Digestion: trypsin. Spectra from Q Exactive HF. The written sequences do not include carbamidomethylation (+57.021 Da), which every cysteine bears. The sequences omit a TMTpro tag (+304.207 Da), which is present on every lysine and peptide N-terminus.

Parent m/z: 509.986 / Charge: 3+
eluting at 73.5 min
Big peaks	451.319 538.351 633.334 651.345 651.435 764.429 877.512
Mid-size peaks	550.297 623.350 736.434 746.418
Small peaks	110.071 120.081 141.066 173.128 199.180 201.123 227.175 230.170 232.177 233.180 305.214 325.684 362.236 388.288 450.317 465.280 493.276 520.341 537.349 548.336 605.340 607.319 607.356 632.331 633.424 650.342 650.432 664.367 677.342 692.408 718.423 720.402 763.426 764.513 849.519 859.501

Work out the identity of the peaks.
- y1, 451.319
- y2, 538.351
- y3, 651.435
- y4, 764.513
- b1, 362.236
- b2, 493.276
- b3, 550.297
- b4, 651.345
- b5, 764.429
- b6, 877.512
- y2-H2O, 520.341
- y3-H2O, 633.424
- b4-H2O, 633.334
- b5-H2O, 746.418
- b6-H2O, 859.501
- a2, 465.280
- a4, 623.350
- a5, 736.434
- a6, 849.519
- int(IS-CO), 173.128
- int(LL-CO), 199.180
- int(IS), 201.123
- int(LL), 227.175
- intact tag, 305.214

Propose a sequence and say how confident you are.
GMGTLLISK
Est. probability: 99%

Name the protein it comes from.
Tubulin beta-3 chain (Tubb3, Q4QRB4), residues 146 to 154 (shared; other genes: 7).